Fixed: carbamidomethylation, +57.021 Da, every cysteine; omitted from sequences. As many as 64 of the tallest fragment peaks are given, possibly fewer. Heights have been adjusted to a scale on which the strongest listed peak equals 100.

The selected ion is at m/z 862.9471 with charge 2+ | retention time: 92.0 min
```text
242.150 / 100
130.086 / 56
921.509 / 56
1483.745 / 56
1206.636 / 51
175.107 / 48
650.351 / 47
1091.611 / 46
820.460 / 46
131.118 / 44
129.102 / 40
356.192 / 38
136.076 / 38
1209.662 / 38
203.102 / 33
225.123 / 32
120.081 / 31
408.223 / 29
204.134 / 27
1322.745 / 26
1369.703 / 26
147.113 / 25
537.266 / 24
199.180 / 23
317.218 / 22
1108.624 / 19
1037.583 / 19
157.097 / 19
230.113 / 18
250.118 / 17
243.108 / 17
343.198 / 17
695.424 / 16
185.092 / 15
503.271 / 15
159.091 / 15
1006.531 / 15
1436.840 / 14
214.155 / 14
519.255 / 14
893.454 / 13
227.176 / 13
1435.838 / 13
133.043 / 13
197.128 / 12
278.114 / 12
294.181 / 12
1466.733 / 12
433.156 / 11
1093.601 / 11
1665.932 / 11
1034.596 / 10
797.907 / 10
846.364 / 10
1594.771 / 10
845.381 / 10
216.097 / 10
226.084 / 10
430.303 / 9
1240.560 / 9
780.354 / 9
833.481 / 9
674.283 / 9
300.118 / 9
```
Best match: IQNYDGLTGILENFK (confidence 0.99)
Modifications: none
Elemental formula: C78H121N19O25
Calculated mass: 1723.8781 Da
Error: +0.9 ppm
Share of listed intensity explained: 60%
Bonds covered: 12 of 14
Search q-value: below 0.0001
Precursor neutral mass: 1723.880 Da
Labelled peaks:
120.081 → immonium F
129.102 → y(1)-H2O
130.086 → y(1)-NH3
136.076 → immonium Y
147.113 → y(1)
199.180 → internal-IL-CO
214.155 → a(2)
225.123 → b(2)-NH3
227.176 → internal-IL
242.150 → b(2)
243.108 → internal-QN
250.118 → internal-NY-CO
278.114 → internal-NY
294.181 → y(2)
356.192 → b(3)
408.223 → y(3)
519.255 → b(4)
537.266 → y(4)
650.351 → y(5)
674.283 → b(6)-NH3
820.460 → y(7)
921.509 → y(8)
1034.596 → y(9)
1091.611 → y(10)
1206.636 → y(11)
1369.703 → y(12)
1466.733 → y(13)-NH3
1483.745 → y(13)
1594.771 → y(14)-NH3

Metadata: The biological source of the sample is Dicentrarchus labrax. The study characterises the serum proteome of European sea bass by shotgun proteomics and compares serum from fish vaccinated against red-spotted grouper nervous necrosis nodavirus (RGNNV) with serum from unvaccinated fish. Recorded for this sample: material: blood serum. The digesting enzyme was trypsin. Spectra from Orbitrap Exploris 480.